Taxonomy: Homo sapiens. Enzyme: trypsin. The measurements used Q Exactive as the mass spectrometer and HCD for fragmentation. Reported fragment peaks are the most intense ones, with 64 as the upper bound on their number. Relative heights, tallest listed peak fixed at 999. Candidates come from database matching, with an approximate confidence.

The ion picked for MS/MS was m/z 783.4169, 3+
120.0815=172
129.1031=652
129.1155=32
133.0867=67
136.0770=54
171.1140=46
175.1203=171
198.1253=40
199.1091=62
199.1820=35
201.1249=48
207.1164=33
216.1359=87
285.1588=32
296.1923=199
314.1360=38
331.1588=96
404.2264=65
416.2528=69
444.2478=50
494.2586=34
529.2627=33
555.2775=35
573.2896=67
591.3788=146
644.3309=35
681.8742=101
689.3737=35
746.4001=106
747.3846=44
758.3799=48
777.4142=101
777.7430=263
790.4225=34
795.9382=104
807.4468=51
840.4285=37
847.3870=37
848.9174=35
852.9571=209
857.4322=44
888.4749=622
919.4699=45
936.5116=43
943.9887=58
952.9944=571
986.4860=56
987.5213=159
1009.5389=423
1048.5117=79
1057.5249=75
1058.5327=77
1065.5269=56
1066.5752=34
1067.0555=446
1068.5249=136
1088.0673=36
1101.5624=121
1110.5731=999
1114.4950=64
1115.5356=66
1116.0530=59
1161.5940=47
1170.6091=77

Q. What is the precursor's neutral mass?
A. That works out to 2347.229 Da: (m/z − 1.00728) × 3.

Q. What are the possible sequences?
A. KSDLEANVEALIQ[Deamidated]ETDFLRR, 98%

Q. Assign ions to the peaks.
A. 175.12 y1 | 591.38 y4 | 296.19 y4^2+ | 807.45 y6 | 404.23 y6^2+ | 1065.53 y8 | 681.87 y11^2+ | 746.40 y12^2+ | 795.94 y13^2+ | 852.96 y14^2+ | 888.47 y15^2+ | 952.99 y16^2+ | 1009.54 y17^2+ | 1067.06 y18^2+ | 1110.57 y19^2+ | 216.14 b2 | 331.16 b3 | 444.25 b4 | 573.29 b5 | 644.33 b6 | 758.38 b7 | 857.43 b8 | 986.49 b9 | 1057.52 b10 | 529.26 b10^2+ | 1170.61 b11 | 689.37 y5-NH3 | 790.42 y6-NH3 | 919.47 y7-NH3 | 1048.51 y8-NH3 | 1161.59 y9-NH3 | 943.99 y16-H2O^2+ | 1058.53 y18-NH3^2+ | 1101.56 y19-H2O^2+ | 198.13 b2-H2O | 199.11 b2-NH3 | 314.14 b3-NH3 | 555.28 b5-H2O | 840.43 b8-NH3 | 416.25 a4 | 777.41 p-H2O^3+ | 777.74 p-NH3^3+ | 285.16 internal-ANV | 120.08 imm F | 129.12 imm R